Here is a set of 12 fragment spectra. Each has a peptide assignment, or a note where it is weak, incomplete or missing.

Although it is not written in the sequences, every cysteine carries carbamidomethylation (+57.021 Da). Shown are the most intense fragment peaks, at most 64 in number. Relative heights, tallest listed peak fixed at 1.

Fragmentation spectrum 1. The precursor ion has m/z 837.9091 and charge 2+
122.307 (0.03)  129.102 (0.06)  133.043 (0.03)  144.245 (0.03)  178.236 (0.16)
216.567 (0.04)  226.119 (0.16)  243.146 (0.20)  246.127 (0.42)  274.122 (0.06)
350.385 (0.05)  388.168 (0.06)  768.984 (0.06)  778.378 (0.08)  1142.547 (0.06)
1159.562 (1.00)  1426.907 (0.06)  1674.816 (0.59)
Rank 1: CINKPGTALDNSEQK
Est. probability: 60%
Other contenders: other 40%
Assigned peaks:
1159.562 y11
274.122 b2
388.168 b3
129.102 y1-18
1142.547 y11-17
133.043 a1
246.127 a2
1674.816 precursor
243.146 int(NK)

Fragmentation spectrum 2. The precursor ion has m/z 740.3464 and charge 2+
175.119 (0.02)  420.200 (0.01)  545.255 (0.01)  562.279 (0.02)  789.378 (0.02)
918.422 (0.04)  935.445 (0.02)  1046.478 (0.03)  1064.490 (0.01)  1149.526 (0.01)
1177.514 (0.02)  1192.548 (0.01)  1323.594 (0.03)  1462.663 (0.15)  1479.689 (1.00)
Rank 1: RMQEMLEQMQR
Est. probability: 99%
Other contenders: none in contention
Share of listed intensity explained: 88%; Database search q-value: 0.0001
Assigned peaks:
175.119 y1
562.279 y4
935.445 y7
1064.490 y8
1192.548 y9
1323.594 y10
545.255 b4
789.378 b6
918.422 b7
1046.478 b8
1177.514 b9
1149.526 a9
1479.689 precursor

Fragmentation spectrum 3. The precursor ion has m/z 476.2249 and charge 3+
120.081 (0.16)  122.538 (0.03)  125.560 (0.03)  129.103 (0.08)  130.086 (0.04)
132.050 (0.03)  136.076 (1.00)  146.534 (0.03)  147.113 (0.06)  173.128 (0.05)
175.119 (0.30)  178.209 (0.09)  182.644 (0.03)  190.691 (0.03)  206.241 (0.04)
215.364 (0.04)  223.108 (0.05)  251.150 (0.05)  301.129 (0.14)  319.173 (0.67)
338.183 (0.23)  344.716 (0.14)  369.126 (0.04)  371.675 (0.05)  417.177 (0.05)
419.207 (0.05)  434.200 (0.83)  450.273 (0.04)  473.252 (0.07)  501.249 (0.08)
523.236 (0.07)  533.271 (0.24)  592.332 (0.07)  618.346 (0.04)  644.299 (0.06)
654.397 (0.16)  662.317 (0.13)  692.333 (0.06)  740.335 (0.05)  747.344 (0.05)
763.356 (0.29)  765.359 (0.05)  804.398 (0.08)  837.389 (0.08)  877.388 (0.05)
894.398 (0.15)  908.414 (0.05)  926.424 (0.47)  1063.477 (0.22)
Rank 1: YSIHYTEVDSGR
Est. probability: 99%
Other contenders: none in contention
Share of listed intensity explained: 76%; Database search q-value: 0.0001; Species: Trichoplusia ni
Assigned peaks:
175.119 y1
319.173 y3
434.200 y4
533.271 y5
662.317 y6
763.356 y7
926.424 y8
1063.477 y9
501.249 b4
765.359 b6
894.398 b7
417.177 y4-17
644.299 y6-18
908.414 y8-18
523.236 y9-18(2+)
747.344 b6-18
223.108 a2
473.252 a4
251.150 int(IH)
301.129 int(HY)
338.183 int(SIH)
136.076 Imm-Y

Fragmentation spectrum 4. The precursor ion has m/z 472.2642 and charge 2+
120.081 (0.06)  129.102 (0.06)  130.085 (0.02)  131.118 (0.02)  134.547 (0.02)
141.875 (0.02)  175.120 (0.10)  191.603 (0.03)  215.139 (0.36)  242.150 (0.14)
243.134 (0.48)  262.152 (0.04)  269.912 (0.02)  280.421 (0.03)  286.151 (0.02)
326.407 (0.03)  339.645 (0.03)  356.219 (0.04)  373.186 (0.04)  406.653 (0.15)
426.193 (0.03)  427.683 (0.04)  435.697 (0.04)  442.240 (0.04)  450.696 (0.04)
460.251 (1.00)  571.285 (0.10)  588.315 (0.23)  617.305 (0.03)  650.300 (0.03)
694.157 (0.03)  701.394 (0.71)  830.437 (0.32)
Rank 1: LELQPTSR
Est. probability: 99%
Other contenders: none in contention
Share of listed intensity explained: 82%; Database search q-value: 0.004; Species: Trichoplusia ni
Assigned peaks:
175.120 y1
262.152 y2
460.251 y4
588.315 y5
701.394 y6
830.437 y7
243.134 b2
356.219 b3
442.240 y4-18
571.285 y5-17
215.139 a2
242.150 int(LQ)

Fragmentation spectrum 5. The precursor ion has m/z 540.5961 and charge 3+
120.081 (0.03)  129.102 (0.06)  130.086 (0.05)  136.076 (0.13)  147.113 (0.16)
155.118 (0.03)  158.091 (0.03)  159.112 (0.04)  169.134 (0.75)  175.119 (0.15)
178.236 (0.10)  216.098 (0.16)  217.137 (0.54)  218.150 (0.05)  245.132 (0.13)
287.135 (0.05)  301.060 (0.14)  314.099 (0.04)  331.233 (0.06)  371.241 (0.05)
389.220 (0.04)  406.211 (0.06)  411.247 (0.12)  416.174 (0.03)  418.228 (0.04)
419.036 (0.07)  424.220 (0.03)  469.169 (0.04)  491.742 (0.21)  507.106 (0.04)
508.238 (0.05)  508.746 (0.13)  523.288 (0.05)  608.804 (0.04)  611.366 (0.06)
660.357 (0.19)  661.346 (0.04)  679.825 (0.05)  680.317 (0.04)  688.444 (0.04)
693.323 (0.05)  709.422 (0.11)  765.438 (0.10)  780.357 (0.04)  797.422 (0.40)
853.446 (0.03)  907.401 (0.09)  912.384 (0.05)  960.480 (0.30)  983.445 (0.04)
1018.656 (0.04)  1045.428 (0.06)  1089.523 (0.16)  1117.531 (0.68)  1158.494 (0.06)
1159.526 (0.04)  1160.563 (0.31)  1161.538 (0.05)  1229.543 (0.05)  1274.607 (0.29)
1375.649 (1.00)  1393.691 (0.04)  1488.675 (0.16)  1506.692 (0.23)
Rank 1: LMTNAEYHAEELAK
Est. probability: 99%
Other contenders: none in contention
Share of listed intensity explained: 52%; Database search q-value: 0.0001; Species: Trichoplusia ni
Assigned peaks:
147.113 y1
218.150 y2
331.233 y3
660.357 y6
797.422 y7
960.480 y8
1089.523 y9
1160.563 y10
1274.607 y11
1375.649 y12
1506.692 y13
245.132 b2
129.102 y1-18
130.086 y1-17
1488.675 y13-18
217.137 a2
216.098 int(TN)
287.135 int(TNA)
136.076 Imm-Y

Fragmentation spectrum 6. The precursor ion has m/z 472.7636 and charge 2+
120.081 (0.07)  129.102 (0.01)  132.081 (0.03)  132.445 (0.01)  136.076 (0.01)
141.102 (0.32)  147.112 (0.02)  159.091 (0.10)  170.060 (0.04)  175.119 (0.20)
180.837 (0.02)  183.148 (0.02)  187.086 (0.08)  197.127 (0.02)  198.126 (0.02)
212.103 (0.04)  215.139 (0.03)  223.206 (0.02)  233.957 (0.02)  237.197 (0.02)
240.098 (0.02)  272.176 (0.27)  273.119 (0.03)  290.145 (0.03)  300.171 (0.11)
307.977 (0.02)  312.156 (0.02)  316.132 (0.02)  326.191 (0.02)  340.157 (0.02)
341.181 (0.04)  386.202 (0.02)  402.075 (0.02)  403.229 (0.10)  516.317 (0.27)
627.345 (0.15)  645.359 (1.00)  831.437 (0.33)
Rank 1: LWEIIDR
Est. probability: 99%
Other contenders: none in contention
Share of listed intensity explained: 74%; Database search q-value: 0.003; Species: Trichoplusia ni
Assigned peaks:
175.119 y1
290.145 y2
403.229 y3
516.317 y4
645.359 y5
831.437 y6
300.171 b2
273.119 y2-17
386.202 y3-17
627.345 y5-18
272.176 a2
316.132 int(WE)
159.091 Imm-W

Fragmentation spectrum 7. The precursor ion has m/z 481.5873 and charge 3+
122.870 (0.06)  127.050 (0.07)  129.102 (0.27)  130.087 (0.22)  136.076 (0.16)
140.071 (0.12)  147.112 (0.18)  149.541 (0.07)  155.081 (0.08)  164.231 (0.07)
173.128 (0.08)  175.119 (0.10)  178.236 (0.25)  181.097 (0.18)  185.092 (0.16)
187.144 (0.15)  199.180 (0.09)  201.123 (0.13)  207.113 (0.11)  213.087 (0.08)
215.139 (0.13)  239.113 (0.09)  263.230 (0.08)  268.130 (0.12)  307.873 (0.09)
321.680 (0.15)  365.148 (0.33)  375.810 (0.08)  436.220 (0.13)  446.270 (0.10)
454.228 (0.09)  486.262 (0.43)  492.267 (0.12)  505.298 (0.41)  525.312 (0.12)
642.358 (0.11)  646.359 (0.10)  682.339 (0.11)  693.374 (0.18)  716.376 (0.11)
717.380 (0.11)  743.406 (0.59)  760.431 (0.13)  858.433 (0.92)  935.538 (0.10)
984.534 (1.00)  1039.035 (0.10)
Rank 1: QTELLDTHSVTAK
Est. probability: 99%
Other contenders: none in contention
Share of listed intensity explained: 43%; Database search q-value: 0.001; Species: Trichoplusia ni
Assigned peaks:
147.112 y1
505.298 y5
642.358 y6
321.680 y6(2+)
743.406 y7
858.433 y8
486.262 y9(2+)
129.102 y1-18
130.087 y1-17
201.123 y2-17
213.087 b2-17
454.228 b4-18
682.339 b6-18

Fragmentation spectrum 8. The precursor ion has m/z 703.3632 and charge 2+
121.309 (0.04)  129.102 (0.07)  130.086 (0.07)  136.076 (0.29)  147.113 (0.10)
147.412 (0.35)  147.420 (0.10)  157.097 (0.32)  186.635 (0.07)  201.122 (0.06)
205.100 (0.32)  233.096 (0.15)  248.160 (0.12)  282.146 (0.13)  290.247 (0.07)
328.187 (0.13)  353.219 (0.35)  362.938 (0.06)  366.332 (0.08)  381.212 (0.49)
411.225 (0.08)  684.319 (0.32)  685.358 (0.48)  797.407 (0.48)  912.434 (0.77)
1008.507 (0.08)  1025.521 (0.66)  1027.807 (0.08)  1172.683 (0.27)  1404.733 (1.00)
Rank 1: (pyro)-QAVVLDLGTDYTK
Est. probability: 99%
Other contenders: none in contention
Share of listed intensity explained: 54%; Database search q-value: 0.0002
Assigned peaks:
147.113 y1
248.160 y2
411.225 y3
684.319 y6
797.407 y7
912.434 y8
1025.521 y9
282.146 b3
381.212 b4
129.102 y1-18
130.086 y1-17
1008.507 y9-17
353.219 a4
328.187 int(VLD)
136.076 Imm-Y

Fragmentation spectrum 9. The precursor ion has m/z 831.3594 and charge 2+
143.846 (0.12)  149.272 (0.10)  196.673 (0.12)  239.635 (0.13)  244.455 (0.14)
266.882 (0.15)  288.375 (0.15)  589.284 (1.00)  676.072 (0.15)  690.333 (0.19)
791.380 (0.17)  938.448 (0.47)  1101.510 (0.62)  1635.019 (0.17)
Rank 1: NGCTQYFTTPESEK
Est. probability: 90%
Other contenders: none in contention
Share of listed intensity explained: 66%; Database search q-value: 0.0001; Species: Trichoplusia ni
Assigned peaks:
589.284 y5
690.333 y6
791.380 y7
938.448 y8
1101.510 y9

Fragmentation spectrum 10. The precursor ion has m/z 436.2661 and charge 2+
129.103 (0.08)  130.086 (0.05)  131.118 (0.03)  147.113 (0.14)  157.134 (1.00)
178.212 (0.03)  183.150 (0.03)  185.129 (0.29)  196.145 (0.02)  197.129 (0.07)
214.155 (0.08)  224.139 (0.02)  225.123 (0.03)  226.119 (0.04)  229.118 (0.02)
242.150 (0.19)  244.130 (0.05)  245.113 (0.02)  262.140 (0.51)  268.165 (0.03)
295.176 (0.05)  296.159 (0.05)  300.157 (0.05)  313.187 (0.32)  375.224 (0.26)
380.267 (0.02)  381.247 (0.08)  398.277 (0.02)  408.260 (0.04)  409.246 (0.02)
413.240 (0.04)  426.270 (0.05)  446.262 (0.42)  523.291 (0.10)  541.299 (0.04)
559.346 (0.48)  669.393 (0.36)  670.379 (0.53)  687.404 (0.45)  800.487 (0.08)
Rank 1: ALQLAIDK
Est. probability: 99%
Other contenders: none in contention
Share of listed intensity explained: 91%; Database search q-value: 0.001; Species: Trichoplusia ni
Assigned peaks:
147.113 y1
262.140 y2
375.224 y3
446.262 y4
559.346 y5
687.404 y6
800.487 y7
185.129 b2
313.187 b3
426.270 b4
129.103 y1-18
130.086 y1-17
244.130 y2-18
245.113 y2-17
669.393 y6-18
670.379 y6-17
295.176 b3-18
296.159 b3-17
408.260 b4-18
409.246 b4-17
157.134 a2
398.277 a4
214.155 int(LQ-28)
229.118 int(ID)
242.150 int(LQ)
300.157 int(AID)
413.240 int(LAID)

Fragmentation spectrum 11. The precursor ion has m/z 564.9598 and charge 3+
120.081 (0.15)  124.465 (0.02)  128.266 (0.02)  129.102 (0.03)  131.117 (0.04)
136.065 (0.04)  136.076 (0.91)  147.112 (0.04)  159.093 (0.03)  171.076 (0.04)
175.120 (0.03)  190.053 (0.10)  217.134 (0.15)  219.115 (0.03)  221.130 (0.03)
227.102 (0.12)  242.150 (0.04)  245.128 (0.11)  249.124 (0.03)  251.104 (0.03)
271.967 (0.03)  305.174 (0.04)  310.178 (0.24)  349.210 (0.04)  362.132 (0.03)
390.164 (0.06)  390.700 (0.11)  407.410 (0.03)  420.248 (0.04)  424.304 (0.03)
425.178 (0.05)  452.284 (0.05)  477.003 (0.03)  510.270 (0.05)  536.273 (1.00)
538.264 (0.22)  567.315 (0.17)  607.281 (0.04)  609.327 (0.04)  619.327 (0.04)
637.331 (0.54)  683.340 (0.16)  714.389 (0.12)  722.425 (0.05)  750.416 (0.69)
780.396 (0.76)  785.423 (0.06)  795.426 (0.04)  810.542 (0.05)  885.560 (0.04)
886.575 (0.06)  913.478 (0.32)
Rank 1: TADHLVLYPFPEYK
Est. probability: 99%
Other contenders: none in contention
Share of listed intensity explained: 81%; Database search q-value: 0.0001
Assigned peaks:
147.112 y1
310.178 y2
536.273 y4
683.340 y5
780.396 y6
390.700 y6(2+)
425.178 b4
538.264 b5
637.331 b6
750.416 b7
913.478 b8
129.102 y1-18
619.327 b6-18
510.270 a5
722.425 a7
217.134 int(PF-28)
227.102 int(PE)
245.128 int(PF)
390.164 int(PEY)
120.081 Imm-F
136.076 Imm-Y

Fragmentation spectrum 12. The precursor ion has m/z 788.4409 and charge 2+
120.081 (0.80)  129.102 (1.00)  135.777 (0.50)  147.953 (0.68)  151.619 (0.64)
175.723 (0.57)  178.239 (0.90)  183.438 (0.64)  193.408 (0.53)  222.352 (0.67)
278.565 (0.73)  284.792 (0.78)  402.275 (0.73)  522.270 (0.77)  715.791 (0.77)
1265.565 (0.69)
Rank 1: KNNDFLISEIAALK
Est. probability: 60%
Other contenders: other 40%
Assigned peaks:
402.275 y4
129.102 y1-18
522.270 b9-18(2+)
120.081 Imm-F

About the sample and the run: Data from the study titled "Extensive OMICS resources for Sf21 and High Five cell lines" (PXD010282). Organisms in this study: Spodoptera frugiperda and Trichoplusia ni. Proteins were digested with trypsin. Charge deconvolution was applied to those fragments whose charge was readable.